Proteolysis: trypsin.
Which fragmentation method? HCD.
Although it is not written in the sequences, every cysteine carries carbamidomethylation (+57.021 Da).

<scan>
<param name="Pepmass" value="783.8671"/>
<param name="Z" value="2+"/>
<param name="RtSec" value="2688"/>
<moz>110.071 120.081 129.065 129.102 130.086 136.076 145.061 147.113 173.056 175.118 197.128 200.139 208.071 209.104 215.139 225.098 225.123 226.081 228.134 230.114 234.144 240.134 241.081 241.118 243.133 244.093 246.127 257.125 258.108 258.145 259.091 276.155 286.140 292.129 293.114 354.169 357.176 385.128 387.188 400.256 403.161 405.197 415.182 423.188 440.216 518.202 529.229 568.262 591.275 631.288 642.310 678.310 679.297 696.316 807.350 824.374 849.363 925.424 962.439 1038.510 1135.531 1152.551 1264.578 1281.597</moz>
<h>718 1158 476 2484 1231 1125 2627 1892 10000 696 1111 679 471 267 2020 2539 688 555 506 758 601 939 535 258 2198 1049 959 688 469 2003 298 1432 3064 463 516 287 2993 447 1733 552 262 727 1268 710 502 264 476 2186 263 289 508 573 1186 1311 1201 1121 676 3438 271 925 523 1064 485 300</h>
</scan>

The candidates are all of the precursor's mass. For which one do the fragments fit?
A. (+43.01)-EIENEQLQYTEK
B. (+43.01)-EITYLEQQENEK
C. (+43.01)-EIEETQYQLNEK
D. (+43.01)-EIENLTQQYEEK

It's D: (+43.01)-EIENLTQQYEEK. Compare the matched b and y ions: 9 for A, 6 for B, 7 for C and 15 for D.

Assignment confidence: almost certain
Identified fragments: 129.102 [y1-H2O], 130.086 [y1-NH3], 136.076 [immonium Y], 145.061 [a1], 147.113 [y1], 173.056 [b1], 197.128 [int. LT-H2O], 200.139 [int. NL-CO], 215.139 [int. LT], 225.123 [int. IE-H2O], 226.081 [int. EN-H2O], 228.134 [int. NL], 230.114 [int. TQ], 241.081 [int. EE-H2O], 243.133 [int. IE], 244.093 [int. EN], 257.125 [int. QQ], 258.145 [a2], 259.091 [int. EE], 276.155 [y2], 286.140 [b2], 292.129 [int. QY], 293.114 [int. YE], 357.176 [int. IEN], 387.188 [a3], 405.197 [y3], 415.182 [b3], 529.229 [b4], 568.262 [y4], 642.310 [b5], 678.310 [y5-H2O], 679.297 [y5-NH3], 696.316 [y5], 807.350 [y6-NH3], 824.374 [y6], 925.424 [y7], 1038.510 [y8], 1135.531 [y9-NH3], 1152.551 [y9], 1264.578 [y10-NH3], 1281.597 [y10]